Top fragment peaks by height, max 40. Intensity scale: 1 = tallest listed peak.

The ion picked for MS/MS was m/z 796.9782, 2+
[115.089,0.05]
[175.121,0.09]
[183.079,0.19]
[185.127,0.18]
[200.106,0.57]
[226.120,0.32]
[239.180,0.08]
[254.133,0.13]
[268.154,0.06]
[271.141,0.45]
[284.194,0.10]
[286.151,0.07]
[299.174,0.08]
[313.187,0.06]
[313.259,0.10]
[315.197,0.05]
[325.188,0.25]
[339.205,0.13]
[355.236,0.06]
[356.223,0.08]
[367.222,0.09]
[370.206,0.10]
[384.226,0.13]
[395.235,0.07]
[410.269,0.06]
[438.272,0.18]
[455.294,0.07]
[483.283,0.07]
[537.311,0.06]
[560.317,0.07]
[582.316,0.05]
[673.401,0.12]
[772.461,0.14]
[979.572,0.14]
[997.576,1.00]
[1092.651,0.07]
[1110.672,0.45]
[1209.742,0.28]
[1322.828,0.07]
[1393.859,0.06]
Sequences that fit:
1. AQALVLPQVLSGLQR 99%
Modifications: none; Chemical formula: C71H125N21O20; Theoretical neutral mass: 1591.9410 Da; Error: +0.5 ppm; Explained intensity: 77%; Bond coverage: 9 of 14; Protein match: Pantothenate synthetase (panC, Q9X713); Neutral mass: 1591.942 Da; Residues the ladder does not order: A1-Q2, P7-Q8, S11-Q14
Fragment ions: y1 175.12, b2-NH3 183.08, b2 200.11, int. PQ 226.12, b3 271.14, y2-NH3 286.15, int. GLQ 299.17, int. QAL 313.19, int. PQV 325.19, int. LPQ 339.21, b4 384.23, int. VLPQ 438.27, y5 560.32, y6 673.40, y7 772.46, y9-H2O 979.57, y9 997.58, y10-H2O 1092.65, y10 1110.67, y11 1209.74, y12 1322.83, y13 1393.86

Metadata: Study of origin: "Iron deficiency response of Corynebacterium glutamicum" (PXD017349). The sample originates from Corynebacterium glutamicum ATCC 13032. Digested with trypsin. Acquired on TripleTOF 6600.